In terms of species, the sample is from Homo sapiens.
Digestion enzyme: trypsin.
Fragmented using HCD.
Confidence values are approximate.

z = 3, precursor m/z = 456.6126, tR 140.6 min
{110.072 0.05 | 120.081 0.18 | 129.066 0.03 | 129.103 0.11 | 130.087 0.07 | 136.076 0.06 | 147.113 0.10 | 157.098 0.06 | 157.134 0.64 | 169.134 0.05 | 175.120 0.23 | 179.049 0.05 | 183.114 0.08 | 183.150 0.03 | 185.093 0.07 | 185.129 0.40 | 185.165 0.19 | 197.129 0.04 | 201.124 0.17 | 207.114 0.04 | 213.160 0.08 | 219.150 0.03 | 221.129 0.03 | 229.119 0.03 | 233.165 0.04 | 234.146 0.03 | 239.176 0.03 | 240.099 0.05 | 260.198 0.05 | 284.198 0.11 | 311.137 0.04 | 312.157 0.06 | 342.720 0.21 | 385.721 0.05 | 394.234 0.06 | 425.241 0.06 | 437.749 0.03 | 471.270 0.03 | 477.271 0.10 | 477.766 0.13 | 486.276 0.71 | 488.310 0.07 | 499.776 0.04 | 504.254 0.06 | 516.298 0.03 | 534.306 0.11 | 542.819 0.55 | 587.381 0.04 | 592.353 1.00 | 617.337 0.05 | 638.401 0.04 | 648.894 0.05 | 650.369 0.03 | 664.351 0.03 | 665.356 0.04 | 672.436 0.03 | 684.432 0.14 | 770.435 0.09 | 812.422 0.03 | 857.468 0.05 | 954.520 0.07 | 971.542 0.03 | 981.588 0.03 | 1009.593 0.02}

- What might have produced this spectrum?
  1. ALVLPSPRPYVR (secure)

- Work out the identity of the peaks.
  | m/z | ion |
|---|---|
| 136.076 | imm(Y) |
| 157.098 | PS-CO internal |
| 157.134 | a2 |
| 175.120 | y1 |
| 185.093 | PS internal |
| 185.129 | b2 |
| 185.165 | LV-CO internal |
| 213.160 | LV internal |
| 284.198 | b3 |
| 385.721 | y6-NH3²⁺ |
| 394.234 | y6²⁺ |
| 437.749 | y7²⁺ |
| 477.271 | y8-H2O²⁺ |
| 477.766 | y8-NH3²⁺ |
| 486.276 | y8²⁺ |
| 516.298 | y4-H2O |
| 534.306 | y4 |
| 542.819 | y9²⁺ |
| 592.353 | y10²⁺ |
| 648.894 | y11²⁺ |
| 770.435 | y6-NH3 |
| 857.468 | y7-NH3 |
| 954.520 | y8-NH3 |
| 971.542 | y8 |

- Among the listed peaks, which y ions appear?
  y1, y4, y6, y7, y8, y9, y10 and y11.

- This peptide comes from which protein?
  DNA ligase 1 (LIG1, P18858), residues 814 to 825.